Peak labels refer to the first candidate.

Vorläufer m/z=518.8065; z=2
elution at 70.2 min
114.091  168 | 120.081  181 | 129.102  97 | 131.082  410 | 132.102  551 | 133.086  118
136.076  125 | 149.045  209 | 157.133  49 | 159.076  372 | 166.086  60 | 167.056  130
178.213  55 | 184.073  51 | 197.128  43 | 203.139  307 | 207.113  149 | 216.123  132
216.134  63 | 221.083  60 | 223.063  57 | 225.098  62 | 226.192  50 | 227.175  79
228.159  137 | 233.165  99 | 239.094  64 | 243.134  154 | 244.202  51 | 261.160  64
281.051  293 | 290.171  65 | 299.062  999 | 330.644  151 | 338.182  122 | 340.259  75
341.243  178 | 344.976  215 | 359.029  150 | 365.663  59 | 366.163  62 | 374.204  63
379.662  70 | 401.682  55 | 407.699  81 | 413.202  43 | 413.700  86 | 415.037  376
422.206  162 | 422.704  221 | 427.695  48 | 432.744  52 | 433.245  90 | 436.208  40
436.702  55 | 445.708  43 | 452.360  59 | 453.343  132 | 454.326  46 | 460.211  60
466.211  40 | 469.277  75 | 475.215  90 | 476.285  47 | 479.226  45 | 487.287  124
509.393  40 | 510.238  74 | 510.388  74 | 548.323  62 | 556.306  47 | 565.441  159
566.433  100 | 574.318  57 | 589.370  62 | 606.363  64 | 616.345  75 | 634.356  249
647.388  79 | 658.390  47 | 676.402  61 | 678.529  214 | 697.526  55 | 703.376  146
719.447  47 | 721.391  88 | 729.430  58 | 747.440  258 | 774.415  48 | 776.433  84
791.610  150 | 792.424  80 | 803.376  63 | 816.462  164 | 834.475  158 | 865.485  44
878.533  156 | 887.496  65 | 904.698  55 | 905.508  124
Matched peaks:
m/z 132.102: y1 +L
m/z 203.139: y2 +A
m/z 290.171: y3 +S
m/z 878.533: y8
m/z 159.076: b2 +SA
m/z 374.204: b4 +SK
m/z 487.287: b5 +I
m/z 634.356: b6 +F
m/z 747.440: b7 +I
m/z 834.475: b8 +S
m/z 905.508: b9 +A
m/z 114.091: y1-H2O
m/z 469.277: b5-H2O
m/z 616.345: b6-H2O
m/z 729.430: b7-H2O
m/z 816.462: b8-H2O
m/z 887.496: b9-H2O
m/z 131.082: a2
m/z 606.363: a6
m/z 719.447: a7
m/z 476.285: int(SKIF)
m/z 120.081: imm. F
Sequence: SASKIFISAL - near certain, 99%
Formula: C48H81N11O14
Matched intensity: 31%
Bond coverage: 7 of 9
Protein: Protein YIPF5 (YIPF5, Q969M3)
Protein's organism: Homo sapiens

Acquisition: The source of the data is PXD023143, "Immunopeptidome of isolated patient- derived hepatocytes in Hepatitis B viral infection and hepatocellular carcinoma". The origin of the sample is Homo sapiens. Recorded for this sample: extract: HLA-I bound peptides (immunoprecipitation). The analysis was done without digesting the sample with a protease. Mass spectrometer Orbitrap Fusion Lumos, fragmentation HCD.